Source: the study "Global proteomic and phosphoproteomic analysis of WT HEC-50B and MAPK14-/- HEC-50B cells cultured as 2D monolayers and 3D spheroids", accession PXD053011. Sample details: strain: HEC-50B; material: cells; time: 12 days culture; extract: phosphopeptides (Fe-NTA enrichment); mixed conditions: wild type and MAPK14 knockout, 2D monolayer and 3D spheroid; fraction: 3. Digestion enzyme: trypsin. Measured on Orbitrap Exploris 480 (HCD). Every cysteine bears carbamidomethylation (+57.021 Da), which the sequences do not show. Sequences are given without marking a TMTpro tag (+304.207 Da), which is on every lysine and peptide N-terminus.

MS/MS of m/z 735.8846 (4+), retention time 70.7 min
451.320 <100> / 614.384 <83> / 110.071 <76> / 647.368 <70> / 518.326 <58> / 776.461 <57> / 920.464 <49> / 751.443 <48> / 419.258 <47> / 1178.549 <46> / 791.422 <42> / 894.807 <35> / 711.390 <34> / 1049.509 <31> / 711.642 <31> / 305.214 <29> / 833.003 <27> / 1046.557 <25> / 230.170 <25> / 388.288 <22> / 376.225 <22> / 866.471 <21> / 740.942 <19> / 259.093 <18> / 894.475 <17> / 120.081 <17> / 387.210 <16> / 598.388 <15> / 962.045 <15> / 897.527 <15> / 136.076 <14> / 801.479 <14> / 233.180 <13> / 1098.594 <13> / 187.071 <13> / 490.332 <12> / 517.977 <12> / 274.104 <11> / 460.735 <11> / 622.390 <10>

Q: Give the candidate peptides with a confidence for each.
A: {"NVESGEEELAS[Phospho]KLDHYK": 0.99}

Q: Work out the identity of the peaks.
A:
451.320,y1+
614.384,y2+
110.071,imm(H)
647.368,b3+
518.326,b2+
776.461,y8-H3PO4++
920.464,b6+
751.443,y3+
419.258,b1+
1178.549,b8+
791.422,b5+
711.390,precursor-H3PO4++++
1049.509,b7+
711.642,precursor-H3PO4++++ M+1
305.214,tag ion
833.003,y9-H3PO4++
1046.557,b14-H3PO4++
376.225,y3++
866.471,y4+
740.942,y7-H3PO4++
259.093,int. EE
962.045,y11-H3PO4++
897.527,y10-H3PO4++
136.076,imm(Y)
1098.594,y14-H3PO4++
187.071,int. GE
490.332,a2+
274.104,int. ESG

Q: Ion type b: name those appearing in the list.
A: b1, b2, b3, b5, b6, b7 and b8.

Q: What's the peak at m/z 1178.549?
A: At m/z 1178.549 the ion is b8+, which denotes the first 8 residues (NVESGEEE), charge 1+.

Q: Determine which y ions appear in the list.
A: y1, y2, y3 and y4.